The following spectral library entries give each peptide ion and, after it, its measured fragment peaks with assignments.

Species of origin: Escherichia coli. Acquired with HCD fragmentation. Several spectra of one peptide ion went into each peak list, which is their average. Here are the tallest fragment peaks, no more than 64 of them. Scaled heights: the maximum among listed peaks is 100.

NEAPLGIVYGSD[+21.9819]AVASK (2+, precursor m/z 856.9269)
244.093 : 100.0 "b2"
1398.725 : 48.4 "y14"
234.145 : 48.1 "y2"
216.098 : 44.6 "a2"
315.130 : 40.9 "b3"
1238.568 : 34.4 "b12"
147.113 : 33.7 "y1"
305.182 : 31.1 "y3"
129.102 : 31.0 "y1-18"
1188.586 : 27.3 "y12"
1018.483 : 23.1 "y10"
1380.687 : 22.2
268.166 : 19.1 "int PLG"
183.149 : 19.0 "int PL-28"
130.087 : 18.5 "y1-17"
919.413 : 16.8 "y9"
924.444 : 16.3
226.082 : 15.8 "b2-18"
1309.601 : 14.1 "b13"
1451.718 : 13.6 "a15"
699.868 : 13.2 "y14(2+)"
1270.631 : 13.1
136.076 : 12.3 "imm Y"
230.113 : 11.9
1301.674 : 11.8 "y13"
216.134 : 11.3 "y2-18"
175.119 : 10.9
199.072 : 10.8
298.103 : 10.8 "b3-17"
110.071 : 10.1
674.365 : 9.6
200.140 : 9.5
1137.590 : 9.2
353.254 : 9.1
232.141 : 9.0
211.145 : 9.0 "int PL"
119.082 : 8.4
256.093 : 8.3
1166.585 : 8.1
1066.536 : 8.0
227.067 : 8.0 "b2-17"
756.353 : 7.9 "y8"
169.097 : 7.8 "int AP"
120.081 : 7.8
102.055 : 7.4 "imm E"
329.182 : 7.3 "int AVAS"
381.251 : 7.3 "int PLGI"
1131.569 : 7.3 "y11"
996.486 : 7.2
1060.493 : 7.1
1469.764 : 6.7 "y15"
619.782 : 6.6
1408.687 : 6.4
1479.721 : 6.1 "b15"
141.102 : 6.1 "int AP-28"
475.289 : 5.9 "y5"
297.120 : 5.8 "b3-18"
198.088 : 5.6
339.203 : 5.2 "int APLG"
890.390 : 5.0
961.481 : 5.0
1170.586 : 4.9 "y12-18"
228.135 : 4.8
404.251 : 4.8 "y4"
Reliability: 0.99

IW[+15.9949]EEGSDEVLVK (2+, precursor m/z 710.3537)
215.102 : 100.0
187.108 : 89.5
299.139 : 86.1
1104.540 : 79.2 "y10"
646.304 : 61.3
1001.515 : 55.8
759.388 : 52.7
288.170 : 49.6 "a2"
316.165 : 49.3 "b2"
872.472 : 48.9
229.118 : 41.2
975.501 : 40.5 "y9"
846.458 : 38.2 "y8"
175.087 : 35.9
644.806 : 33.2 "y11-18(2+)"
443.212 : 33.0
314.170 : 31.9
130.065 : 30.3
1100.581 : 30.0
147.113 : 27.5 "y1"
201.123 : 25.9
359.264 : 24.3 "y3"
129.102 : 23.4 "y1-18"
1086.530 : 18.8 "y10-18"
342.202 : 16.7 "int EVL"
304.129 : 15.5
445.208 : 14.4 "b3"
532.262 : 14.1
246.181 : 14.0 "y2"
829.398 : 13.3
556.300 : 13.3
1063.500 : 13.2
130.086 : 13.0 "y1-17"
458.333 : 12.2 "y4"
175.119 : 11.6
587.378 : 11.6 "y5"
120.081 : 11.1
215.138 : 10.6
136.076 : 10.4
550.796 : 9.9
855.405 : 9.3
629.208 : 9.1
559.274 : 9.1
102.055 : 8.9 "imm E"
613.283 : 8.9
957.492 : 8.7 "y9-18"
730.321 : 8.6
657.841 : 8.6
859.367 : 8.5
714.370 : 8.4
746.269 : 8.1
789.436 : 8.0 "y7"
427.220 : 7.9
983.503 : 7.7
726.369 : 7.6
653.814 : 7.6 "y11(2+)"
635.802 : 7.6
157.076 : 7.4
329.182 : 7.3
243.133 : 7.2
728.260 : 7.2
216.101 : 7.1
200.139 : 7.1
500.169 : 7.0
Reliability: 0.99

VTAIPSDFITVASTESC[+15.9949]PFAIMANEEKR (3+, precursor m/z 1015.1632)
254.150 : 100.0 "b3-18"
183.113 : 54.0 "b2-18"
272.160 : 31.4 "b3"
357.250 : 22.7 "a4"
447.187 : 19.7 "int PSDF"
300.119 : 17.6 "int PSD"
1305.663 : 17.4 "y11"
877.419 : 16.1 "y7"
157.134 : 15.2
1357.650 : 14.8
201.124 : 12.3 "b2"
419.192 : 10.6
175.119 : 9.8 "y1"
896.521 : 9.3
173.129 : 8.9 "a2"
643.307 : 8.9
990.505 : 8.0 "y8"
385.245 : 8.0 "b4"
746.380 : 7.8 "y6"
532.276 : 7.6
742.378 : 7.6
1273.641 : 6.9
209.128 : 6.2
1061.539 : 5.9 "y9"
336.119 : 5.8
661.315 : 5.7 "int PSDFIT"
1110.576 : 5.5
831.421 : 5.1 "b8"
303.214 : 4.8 "y2"
924.477 : 4.7
173.092 : 4.4 "int TA"
675.341 : 4.4 "y5"
120.081 : 4.3 "imm F"
813.412 : 4.3 "b8-18"
129.102 : 4.3
760.382 : 4.2
561.284 : 4.2
251.103 : 4.1
1078.007 : 4.1
977.952 : 4.0
1566.732 : 3.9
282.109 : 3.9 "int PSD-18"
286.177 : 3.9 "int TAI"
1883.829 : 3.8
1208.592 : 3.8
1111.566 : 3.6
185.092 : 3.6 "int PS"
128.107 : 3.5
228.135 : 3.4
1631.773 : 3.3
925.468 : 3.1
147.113 : 3.1
1479.692 : 2.9
157.097 : 2.9 "int PS-28"
653.332 : 2.8 "y11(2+)"
943.438 : 2.8
217.134 : 2.8
1349.130 : 2.8
1954.850 : 2.8
279.098 : 2.6
136.076 : 2.6
147.059 : 2.5
629.292 : 2.5
1568.729 : 2.4
Reliability: 0.99